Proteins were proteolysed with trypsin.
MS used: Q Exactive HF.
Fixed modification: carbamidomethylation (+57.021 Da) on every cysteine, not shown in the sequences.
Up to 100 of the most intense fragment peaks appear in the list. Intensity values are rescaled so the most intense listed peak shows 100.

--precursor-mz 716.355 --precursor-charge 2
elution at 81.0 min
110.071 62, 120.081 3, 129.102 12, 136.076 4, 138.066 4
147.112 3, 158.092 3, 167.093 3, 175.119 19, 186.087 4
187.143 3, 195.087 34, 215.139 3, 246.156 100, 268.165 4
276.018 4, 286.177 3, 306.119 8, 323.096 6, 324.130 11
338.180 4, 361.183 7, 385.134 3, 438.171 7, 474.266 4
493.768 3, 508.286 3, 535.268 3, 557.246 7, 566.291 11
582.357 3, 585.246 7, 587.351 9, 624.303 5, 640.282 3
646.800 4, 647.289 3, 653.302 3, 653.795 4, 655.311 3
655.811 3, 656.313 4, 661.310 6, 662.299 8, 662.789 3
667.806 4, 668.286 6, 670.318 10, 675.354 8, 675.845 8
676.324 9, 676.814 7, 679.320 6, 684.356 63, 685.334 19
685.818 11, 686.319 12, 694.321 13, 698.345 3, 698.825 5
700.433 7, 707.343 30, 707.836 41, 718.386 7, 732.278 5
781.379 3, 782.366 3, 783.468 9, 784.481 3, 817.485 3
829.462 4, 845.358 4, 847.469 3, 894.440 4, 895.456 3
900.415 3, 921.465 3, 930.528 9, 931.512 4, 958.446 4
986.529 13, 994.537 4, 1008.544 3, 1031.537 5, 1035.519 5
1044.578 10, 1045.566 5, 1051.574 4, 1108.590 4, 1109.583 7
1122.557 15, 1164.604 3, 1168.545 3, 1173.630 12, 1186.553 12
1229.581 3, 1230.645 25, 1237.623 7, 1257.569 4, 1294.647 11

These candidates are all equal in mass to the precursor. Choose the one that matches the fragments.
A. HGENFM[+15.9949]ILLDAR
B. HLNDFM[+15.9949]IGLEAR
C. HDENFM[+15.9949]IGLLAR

Best fit: A

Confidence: almost certain
Ion assignments:
| m/z | ion |
|---|---|
| 110.07 | imm. H |
| 120.08 | imm. F |
| 158.09 | y1-NH3 |
| 167.09 | a2 |
| 175.12 | y1 |
| 195.09 | b2 |
| 246.16 | y2 |
| 306.12 | b3-H2O |
| 324.13 | b3 |
| 361.18 | y3 |
| 438.17 | b4 |
| 474.27 | y4 |
| 557.25 | a5 |
| 585.25 | b5 |
| 587.35 | y5 |
| 684.36 | precursor-CH4SO²⁺ |
| 700.43 | y6 |
| 707.34 | precursor-H2O²⁺ |
| 707.84 | precursor-NH3²⁺ |
| 732.28 | b6 |
| 783.47 | y7-CH4SO |
| 829.46 | y7-H2O |
| 845.36 | b7 |
| 847.47 | y7 |
| 894.44 | b8-CH4SO |
| 958.45 | b8 |
| 994.54 | y8 |
| 1044.58 | y9-CH4SO |
| 1108.59 | y9 |
| 1122.56 | b10-CH4SO |
| 1168.55 | b10-H2O |
| 1173.63 | y10-CH4SO |
| 1186.55 | b10 |
| 1230.65 | y11-CH4SO |
| 1237.62 | y10 |
| 1294.65 | y11 |